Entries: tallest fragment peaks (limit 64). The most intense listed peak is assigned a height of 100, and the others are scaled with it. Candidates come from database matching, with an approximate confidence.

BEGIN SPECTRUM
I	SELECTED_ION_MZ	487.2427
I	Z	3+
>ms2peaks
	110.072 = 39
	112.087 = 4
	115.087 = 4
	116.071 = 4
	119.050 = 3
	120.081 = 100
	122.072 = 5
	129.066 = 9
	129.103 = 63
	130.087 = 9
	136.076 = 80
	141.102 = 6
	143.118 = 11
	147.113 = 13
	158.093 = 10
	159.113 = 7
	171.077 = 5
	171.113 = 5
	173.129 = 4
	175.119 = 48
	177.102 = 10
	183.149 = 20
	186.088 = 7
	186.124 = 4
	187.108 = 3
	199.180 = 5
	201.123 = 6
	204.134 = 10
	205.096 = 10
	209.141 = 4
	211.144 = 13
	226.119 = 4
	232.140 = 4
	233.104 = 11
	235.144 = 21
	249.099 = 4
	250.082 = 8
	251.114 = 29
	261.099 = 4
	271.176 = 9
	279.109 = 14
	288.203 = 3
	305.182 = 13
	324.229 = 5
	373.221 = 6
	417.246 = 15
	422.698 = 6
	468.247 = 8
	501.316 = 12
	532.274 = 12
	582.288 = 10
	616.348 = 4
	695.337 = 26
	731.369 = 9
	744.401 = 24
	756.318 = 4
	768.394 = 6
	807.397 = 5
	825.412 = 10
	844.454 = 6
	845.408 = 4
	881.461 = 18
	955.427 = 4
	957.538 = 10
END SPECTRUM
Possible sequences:
#1 YVANMHGNEVIGR: highly likely
Molecular formula: C62H98N20O19S | Theoretical neutral mass: 1458.7038 Da | Cleavages seen: 4 of 12 | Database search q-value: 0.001 | Measured neutral mass: 1458.706 Da
Fragment ions: 175.119: y1 +R, 232.140: y2 +G, 744.401: y7, 881.461: y8 +H, 158.093: y1-NH3, 756.318: b7-NH3, 235.144: a2, 110.072: imm(H), 112.087: imm(R-NH3), 136.076: imm(Y)

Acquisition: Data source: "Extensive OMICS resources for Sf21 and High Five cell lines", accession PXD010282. The study's record names Spodoptera frugiperda and Trichoplusia ni. The protease here was trypsin. Fragments with a clear isotope pattern were recalculated as singly charged ions.